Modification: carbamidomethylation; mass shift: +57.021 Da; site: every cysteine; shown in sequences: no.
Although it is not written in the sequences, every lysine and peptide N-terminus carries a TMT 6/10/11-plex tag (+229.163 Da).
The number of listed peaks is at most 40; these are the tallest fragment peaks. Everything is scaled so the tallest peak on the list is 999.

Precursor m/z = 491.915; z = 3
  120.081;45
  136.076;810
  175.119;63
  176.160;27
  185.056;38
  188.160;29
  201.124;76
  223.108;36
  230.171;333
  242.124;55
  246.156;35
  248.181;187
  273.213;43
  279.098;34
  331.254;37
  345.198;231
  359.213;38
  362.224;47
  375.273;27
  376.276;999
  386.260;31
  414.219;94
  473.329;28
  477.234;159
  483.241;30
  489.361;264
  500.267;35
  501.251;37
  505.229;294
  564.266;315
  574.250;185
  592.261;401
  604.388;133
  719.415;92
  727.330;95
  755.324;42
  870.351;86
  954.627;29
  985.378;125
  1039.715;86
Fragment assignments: 376.276 = y1; 489.361 = y2; 604.388 = y3; 719.415 = y4; 345.198 = b1; 505.229 = b2; 592.261 = b3; 755.324 = b4; 870.351 = b5; 985.378 = b6; 574.250 = b3-H2O; 477.234 = a2; 564.266 = a3; 727.330 = a4; 279.098 = internal YD; 136.076 = imm Y; 230.171 = cleaved tag
Putative peptide: DCSYDDIK, probability 99%
Explained intensity: 80%
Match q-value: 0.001
Measured neutral mass: 1472.723 Da

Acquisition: Sample conditions: organism: Eulimnogammarus verrucosus; material: whole body; mixed conditions: heat shock (24.6 °C, 24 h), control 6 °C before and after exposition, pooled reference. For digestion, trypsin was used. Spectra from Q Exactive. Peaks come from MaxQuant's processed lists, in which most multiply charged fragments are given as 1+.